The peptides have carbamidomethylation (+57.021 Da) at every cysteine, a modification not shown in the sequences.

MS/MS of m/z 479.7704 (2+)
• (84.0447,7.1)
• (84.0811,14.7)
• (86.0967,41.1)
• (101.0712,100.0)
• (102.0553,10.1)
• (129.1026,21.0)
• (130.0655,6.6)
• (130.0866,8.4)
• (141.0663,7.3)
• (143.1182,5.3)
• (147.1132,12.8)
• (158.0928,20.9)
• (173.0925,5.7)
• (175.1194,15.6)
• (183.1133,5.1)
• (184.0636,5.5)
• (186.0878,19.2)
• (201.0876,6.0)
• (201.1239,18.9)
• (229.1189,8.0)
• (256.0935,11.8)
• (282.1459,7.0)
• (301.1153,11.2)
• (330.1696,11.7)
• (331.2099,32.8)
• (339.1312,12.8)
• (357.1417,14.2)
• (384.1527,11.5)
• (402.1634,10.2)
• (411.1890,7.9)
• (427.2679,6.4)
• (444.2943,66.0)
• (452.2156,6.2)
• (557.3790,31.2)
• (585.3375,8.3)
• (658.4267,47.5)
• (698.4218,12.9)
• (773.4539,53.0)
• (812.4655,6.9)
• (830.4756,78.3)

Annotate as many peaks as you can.
Imm-L/I (86.0967); y_1-NH3 (158.0928); y_1 (175.1194); y_3 (331.2099); y_4-NH3 (427.2679); y_4 (444.2943); y_5 (557.3790)

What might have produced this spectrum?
{"[Acetyl]-DLMLLVGR": "90%"}

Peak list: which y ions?
y1, y3, y4 and y5.

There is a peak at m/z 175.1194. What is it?
The peak at m/z 175.1194 is y_1: the last residue (R), charge 1+.